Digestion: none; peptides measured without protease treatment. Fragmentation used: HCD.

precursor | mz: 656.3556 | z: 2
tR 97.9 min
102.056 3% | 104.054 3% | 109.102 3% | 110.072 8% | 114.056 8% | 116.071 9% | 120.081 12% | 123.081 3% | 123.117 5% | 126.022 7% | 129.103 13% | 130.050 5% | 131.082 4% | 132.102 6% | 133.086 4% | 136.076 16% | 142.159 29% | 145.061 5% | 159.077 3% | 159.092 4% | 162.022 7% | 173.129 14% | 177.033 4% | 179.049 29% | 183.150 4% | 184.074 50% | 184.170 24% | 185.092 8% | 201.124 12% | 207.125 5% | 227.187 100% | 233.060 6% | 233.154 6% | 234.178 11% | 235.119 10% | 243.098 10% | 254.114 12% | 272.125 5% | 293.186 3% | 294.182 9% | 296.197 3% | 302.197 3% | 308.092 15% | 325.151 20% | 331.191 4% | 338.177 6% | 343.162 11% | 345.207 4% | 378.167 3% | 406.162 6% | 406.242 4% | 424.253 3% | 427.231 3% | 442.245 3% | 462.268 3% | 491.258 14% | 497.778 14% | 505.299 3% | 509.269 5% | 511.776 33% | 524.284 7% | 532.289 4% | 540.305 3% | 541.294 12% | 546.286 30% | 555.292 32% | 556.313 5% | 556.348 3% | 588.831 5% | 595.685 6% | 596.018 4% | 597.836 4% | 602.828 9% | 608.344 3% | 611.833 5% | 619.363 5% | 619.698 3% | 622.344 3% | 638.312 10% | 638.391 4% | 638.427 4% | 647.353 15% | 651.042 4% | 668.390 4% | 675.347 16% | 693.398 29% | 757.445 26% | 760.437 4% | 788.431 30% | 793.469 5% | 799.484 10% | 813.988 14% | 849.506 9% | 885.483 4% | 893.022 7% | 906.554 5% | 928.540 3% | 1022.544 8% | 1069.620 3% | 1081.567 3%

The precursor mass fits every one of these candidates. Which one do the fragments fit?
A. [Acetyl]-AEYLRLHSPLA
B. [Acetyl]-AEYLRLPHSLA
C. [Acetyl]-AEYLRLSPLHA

Option B, [Acetyl]-AEYLRLPHSLA. b and y ions with a match: 12 for A, 16 for B and 11 for C.

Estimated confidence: very high, 99%
Explained peaks: 102.056 [imm(E)], 110.072 [imm(H)], 114.056 [b1], 136.076 [imm(Y)], 243.098 [b2], 338.177 [b5(2+)], 378.167 [a3], 406.162 [b3], 427.231 [y4], 511.776 [b8(2+)], 524.284 [y5], 546.286 [b9-H2O(2+)], 555.292 [b9(2+)], 602.828 [b10-H2O(2+)], 611.833 [b10(2+)], 619.363 [y6-H2O], 647.353 [parent-H2O(2+)], 675.347 [b5], 760.437 [a6], 788.431 [b6], 793.469 [y7], 885.483 [b7], 906.554 [y8], 1022.544 [b8], 1069.620 [y9]